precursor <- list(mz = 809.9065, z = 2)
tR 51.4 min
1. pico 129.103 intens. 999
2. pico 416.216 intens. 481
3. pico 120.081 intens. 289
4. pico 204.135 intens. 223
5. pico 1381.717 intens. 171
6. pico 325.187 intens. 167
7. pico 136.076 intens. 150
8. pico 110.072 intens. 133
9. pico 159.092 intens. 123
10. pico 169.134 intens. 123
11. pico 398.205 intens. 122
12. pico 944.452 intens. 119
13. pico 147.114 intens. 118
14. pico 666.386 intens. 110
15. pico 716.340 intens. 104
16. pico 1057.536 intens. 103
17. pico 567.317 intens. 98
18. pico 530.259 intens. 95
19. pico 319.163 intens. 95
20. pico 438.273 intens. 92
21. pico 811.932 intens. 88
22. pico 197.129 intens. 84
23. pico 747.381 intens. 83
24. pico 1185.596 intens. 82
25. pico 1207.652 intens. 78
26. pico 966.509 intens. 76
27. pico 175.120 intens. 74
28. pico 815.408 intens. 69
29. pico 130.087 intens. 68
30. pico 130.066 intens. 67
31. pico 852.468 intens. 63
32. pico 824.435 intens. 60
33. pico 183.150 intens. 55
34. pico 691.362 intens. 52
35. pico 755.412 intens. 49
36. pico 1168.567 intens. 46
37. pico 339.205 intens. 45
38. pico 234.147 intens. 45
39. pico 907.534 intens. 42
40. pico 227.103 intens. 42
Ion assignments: 147.114: y1 +K; 234.147: y2 +S; 129.103: y1-18; 130.087: y1-17; 110.072: immonium H; 120.081: immonium F
Likeliest peptide: APGFAHLQGLDFMSK
Confidence: 0.60
Runners-up: none
Measured neutral mass: 1617.798 Da

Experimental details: The protein sample was treated with trypsin for digestion. Fragmented by HCD.